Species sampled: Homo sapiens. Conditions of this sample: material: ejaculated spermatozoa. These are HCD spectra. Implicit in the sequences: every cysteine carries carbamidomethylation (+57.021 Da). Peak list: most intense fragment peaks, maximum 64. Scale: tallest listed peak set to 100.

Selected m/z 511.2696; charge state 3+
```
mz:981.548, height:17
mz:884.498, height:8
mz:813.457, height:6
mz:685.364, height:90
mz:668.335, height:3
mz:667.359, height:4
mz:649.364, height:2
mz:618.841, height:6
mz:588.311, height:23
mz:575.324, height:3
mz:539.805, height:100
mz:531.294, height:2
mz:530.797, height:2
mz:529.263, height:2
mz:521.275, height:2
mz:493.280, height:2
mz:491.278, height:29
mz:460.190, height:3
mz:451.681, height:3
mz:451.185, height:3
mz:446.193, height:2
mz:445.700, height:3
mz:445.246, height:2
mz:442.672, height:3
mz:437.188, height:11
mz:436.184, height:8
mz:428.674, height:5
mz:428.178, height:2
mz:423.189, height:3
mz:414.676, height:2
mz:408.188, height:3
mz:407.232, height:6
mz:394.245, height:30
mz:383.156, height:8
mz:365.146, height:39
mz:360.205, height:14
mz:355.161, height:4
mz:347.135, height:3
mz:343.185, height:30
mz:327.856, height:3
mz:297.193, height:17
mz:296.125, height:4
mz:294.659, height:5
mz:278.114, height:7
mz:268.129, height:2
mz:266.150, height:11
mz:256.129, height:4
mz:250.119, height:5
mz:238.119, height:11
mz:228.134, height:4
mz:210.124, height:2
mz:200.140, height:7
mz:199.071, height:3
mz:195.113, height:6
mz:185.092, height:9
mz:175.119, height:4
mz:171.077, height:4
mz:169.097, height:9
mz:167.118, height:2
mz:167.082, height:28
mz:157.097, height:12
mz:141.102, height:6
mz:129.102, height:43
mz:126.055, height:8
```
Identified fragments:
ion	m/z
y1 +R	175.119
y5	588.311
y5^2	294.659
y6 +P	685.364
y6^2	343.185
y7 +K	813.457
y7^2	407.232
y8 +A	884.498
y9 +P	981.548
y9^2	491.278
y10^2 +P	539.805
y11^2 +A	575.324
y12^2 +S	618.841
y13^2 +P	667.359
y13^3	445.246
b2 +[Gln->pyro-Glu]-QS	199.071
b3 +P	296.125
b4 +S	383.156
b11^2	521.275
y6-NH3	668.335
y10-H2O^2	530.797
y10-NH3^2	531.294
b3-H2O	278.114
b4-H2O	365.146
b5-H2O	436.184
a2	171.077
a3	268.129
a4	355.161
int AP-CO	141.102
int SP-CO	157.097
int SP-H2O	167.082
int PP-CO	167.118
int AP	169.097
int SP	185.092
int PP	195.113
int AK	200.140
int PSA-H2O	238.119
int PSA	256.129
int APP	266.150
int PAK	297.193
int PPAK	394.245
Matches:
1. [Gln->pyro-Glu]-QSPSAPPAKPPSTQR (fairly confident, 90%)
Modifications: cyclisation to pyroglutamate on the N-terminus; Molecular formula: C66H106N20O22; Monoisotopic mass: 1530.7791 Da; Share of listed intensity explained: 82%; Organism: Homo sapiens